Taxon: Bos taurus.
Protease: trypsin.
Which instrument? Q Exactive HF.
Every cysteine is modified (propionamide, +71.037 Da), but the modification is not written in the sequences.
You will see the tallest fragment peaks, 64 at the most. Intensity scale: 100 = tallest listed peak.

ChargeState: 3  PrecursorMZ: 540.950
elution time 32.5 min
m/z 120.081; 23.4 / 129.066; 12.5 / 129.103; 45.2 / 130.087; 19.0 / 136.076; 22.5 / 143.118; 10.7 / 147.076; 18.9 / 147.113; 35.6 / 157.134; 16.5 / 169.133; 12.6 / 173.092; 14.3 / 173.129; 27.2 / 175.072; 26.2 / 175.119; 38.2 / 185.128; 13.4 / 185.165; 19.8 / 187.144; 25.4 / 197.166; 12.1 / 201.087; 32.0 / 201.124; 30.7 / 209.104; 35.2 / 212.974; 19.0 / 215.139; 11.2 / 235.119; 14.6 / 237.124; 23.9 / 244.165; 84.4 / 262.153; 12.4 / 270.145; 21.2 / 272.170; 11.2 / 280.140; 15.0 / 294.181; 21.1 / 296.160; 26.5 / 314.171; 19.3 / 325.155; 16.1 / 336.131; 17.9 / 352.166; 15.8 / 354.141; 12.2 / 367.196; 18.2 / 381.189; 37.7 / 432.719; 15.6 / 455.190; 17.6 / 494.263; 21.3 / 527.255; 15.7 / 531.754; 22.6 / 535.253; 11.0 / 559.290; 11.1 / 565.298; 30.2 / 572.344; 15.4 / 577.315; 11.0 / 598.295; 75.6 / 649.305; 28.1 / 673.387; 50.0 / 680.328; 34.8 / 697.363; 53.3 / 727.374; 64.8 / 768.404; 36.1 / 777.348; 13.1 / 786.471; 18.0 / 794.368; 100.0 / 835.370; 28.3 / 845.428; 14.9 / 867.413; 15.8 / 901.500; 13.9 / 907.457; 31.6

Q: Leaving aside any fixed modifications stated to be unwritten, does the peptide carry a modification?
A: No, none to report.

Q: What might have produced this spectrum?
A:
  AHATPGNADITTNIPK 99%

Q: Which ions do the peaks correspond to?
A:
ion	m/z
y(2)	244.165
y(6)	673.387
y(1)-H2O	129.103
b(4)	381.189
y(1)	147.113
b(2)	209.104
b(9)	835.370
b(7)	649.305
int ATP	270.145
y(1)-NH3	130.087
y(7)	786.471
int PGNAD	455.190
b(7)^2	325.155
b(8)-NH3^2	352.166
y(5)	572.344
b(3)	280.140
y(8)	901.500
Probably co-isolated: SSINDAAEFK, charge 2, m/z 541.26; its peaks: b(2) 175.072, y(2) 294.181, y(4) 494.263, y(5) 565.298, y(6) 680.328, y(7) 794.368, y(8) 907.457